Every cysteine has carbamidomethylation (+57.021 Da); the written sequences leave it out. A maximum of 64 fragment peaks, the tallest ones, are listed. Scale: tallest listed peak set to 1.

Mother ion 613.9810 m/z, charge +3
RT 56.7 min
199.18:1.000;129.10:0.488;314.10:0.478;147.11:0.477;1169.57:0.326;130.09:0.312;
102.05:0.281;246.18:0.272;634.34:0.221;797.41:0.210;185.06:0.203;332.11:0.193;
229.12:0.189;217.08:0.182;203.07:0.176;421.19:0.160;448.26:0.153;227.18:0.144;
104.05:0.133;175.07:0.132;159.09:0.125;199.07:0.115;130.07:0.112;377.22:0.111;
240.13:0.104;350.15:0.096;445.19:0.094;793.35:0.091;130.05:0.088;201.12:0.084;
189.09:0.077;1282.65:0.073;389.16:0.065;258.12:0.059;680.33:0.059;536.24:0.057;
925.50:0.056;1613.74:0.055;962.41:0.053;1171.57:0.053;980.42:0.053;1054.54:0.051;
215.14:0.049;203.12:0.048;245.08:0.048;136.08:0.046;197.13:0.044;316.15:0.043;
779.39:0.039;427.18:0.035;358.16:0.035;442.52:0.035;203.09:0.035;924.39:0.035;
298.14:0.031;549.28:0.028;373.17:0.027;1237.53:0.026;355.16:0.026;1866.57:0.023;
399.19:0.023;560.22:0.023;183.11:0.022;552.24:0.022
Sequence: IIDSEIDEKYWAMVK - 99%
Mass error: +4.7 ppm | Backbone bonds with an ion: 11 of 14 | Observed mass: 1838.921 Da
Ion assignments: imm. M (104.05); y1-H2O (129.10); y1-NH3 (130.09); imm. Y (136.08); y1 (147.11); imm. W (159.09); int. DS-CO (175.07); int. DS-H2O (185.06); int. SE-CO (189.09); int. SE-H2O (199.07); a2 (199.18); int. ID-CO (201.12); int. DS (203.07); int. AM (203.09); int. SE (217.08); b2 (227.18); int. ID (229.12); int. DE (245.08); y2 (246.18); int. WA (258.12); int. IDS-H2O (298.14); int. DSE-H2O (314.10); int. IDS (316.15); int. DSE (332.11); int. YW (350.15); int. DEK-H2O (355.16); int. EID (358.16); int. DEK (373.17); y3 (377.22); int. WAM (389.16); int. YWA (421.19); int. IDSE (445.19); y4 (448.26); int. DEKY (536.24); int. KYWA (549.28); y5 (634.34); y6 (797.41); y7 (925.50); y8 (1054.54); y9 (1169.57); y10 (1282.65); y13 (1613.74)

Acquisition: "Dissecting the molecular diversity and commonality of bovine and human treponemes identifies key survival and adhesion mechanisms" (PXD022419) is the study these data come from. Sample conditions: material: cell pellet. Cleaved with trypsin. Instrument = Q Exactive.